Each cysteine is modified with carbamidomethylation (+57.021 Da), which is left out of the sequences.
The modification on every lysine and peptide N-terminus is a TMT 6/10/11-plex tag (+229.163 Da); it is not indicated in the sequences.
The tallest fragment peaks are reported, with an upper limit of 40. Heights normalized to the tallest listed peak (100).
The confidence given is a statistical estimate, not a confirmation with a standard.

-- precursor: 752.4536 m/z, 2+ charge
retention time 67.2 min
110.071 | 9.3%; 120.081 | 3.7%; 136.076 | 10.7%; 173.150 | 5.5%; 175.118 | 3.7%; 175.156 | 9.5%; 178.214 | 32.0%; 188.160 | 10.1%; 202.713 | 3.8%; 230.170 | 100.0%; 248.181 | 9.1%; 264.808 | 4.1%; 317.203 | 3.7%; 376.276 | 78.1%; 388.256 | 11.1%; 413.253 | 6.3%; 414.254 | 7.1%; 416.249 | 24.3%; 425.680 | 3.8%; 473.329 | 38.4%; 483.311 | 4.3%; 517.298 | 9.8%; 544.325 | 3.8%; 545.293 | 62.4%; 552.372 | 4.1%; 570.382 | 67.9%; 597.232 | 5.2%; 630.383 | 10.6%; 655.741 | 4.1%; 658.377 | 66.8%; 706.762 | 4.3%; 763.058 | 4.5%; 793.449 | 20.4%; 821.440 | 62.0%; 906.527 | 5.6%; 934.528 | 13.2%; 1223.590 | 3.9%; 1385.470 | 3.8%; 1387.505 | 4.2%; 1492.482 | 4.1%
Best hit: WELYIPPK (99%)
Calculated monoisotopic mass: 1502.8903 Da
Precursor mass error: +1.6 ppm
Assignments: 376.28 y1 | 473.33 y2 | 570.38 y3 | 416.25 b1 | 545.29 b2 | 658.38 b3 | 821.44 b4 | 934.53 b5 | 552.37 y3-H2O | 388.26 a1 | 517.30 a2 | 630.38 a3 | 793.45 a4 | 906.53 a5 | 136.08 Imm-Y | 230.17 tag ion

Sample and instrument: The sample was taken from Mus musculus. Recorded for this sample: run type: fraction series; material: soleus muscle. Proteolysis was carried out with trypsin. Acquisition: HCD on LTQ Orbitrap Elite.